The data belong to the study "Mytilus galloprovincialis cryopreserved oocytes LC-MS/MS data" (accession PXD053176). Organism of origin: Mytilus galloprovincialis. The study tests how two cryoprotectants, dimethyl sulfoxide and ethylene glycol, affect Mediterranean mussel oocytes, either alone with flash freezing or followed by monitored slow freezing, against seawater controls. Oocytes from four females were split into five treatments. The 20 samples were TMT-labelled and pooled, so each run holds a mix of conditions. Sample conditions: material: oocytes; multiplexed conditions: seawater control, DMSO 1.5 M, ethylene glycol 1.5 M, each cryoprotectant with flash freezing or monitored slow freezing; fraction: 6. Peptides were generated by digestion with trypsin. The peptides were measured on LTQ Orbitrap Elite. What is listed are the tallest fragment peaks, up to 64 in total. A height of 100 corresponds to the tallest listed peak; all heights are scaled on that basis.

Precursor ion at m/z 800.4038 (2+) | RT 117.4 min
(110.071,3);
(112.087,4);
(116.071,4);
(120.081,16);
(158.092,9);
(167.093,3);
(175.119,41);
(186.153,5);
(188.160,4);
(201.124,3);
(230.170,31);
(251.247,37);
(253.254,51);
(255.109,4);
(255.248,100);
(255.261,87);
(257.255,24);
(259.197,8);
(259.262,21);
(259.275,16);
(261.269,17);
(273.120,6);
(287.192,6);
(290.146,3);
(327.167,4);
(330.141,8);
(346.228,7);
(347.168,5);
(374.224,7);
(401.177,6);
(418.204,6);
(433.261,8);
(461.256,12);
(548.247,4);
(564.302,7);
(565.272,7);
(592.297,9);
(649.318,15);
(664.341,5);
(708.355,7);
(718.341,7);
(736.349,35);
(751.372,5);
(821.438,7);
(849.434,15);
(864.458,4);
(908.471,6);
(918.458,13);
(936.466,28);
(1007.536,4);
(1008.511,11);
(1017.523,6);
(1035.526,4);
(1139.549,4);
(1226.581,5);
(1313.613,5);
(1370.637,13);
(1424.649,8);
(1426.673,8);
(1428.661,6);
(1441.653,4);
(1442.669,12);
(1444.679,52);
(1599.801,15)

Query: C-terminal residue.
Arginine, i.e. R.

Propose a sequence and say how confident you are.
[TMT6plex]-GSSMGSLSVFAGDR
Reliability: 0.99

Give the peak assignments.
175.119,y1
736.349,b6
230.170,cleaved tag
936.466,b8
120.081,imm F
649.318,b5
1599.801,p
849.434,b7
918.458,b8-H2O
461.256,b3
1008.511,y10
592.297,b4
158.092,y1-NH3
259.197,a1
330.141,y3-NH3
433.261,a3
708.355,a6
346.228,a2
374.224,b2
718.341,b6-H2O
564.302,a4
565.272,y5
821.438,a7
418.204,y4
401.177,y4-NH3
287.192,b1
273.120,y2-NH3
1017.523,b9-H2O
908.471,a8
751.372,y7
1313.613,y13
1226.581,y12
664.341,y6
347.168,y3
1139.549,y11
1007.536,a9
1035.526,b9
864.458,y8
548.247,y5-NH3
112.087,imm R-NH3
290.146,y2

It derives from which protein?
Uncharacterized protein (MGAL_10B009191, A0A8B6F247), residues 406 to 419.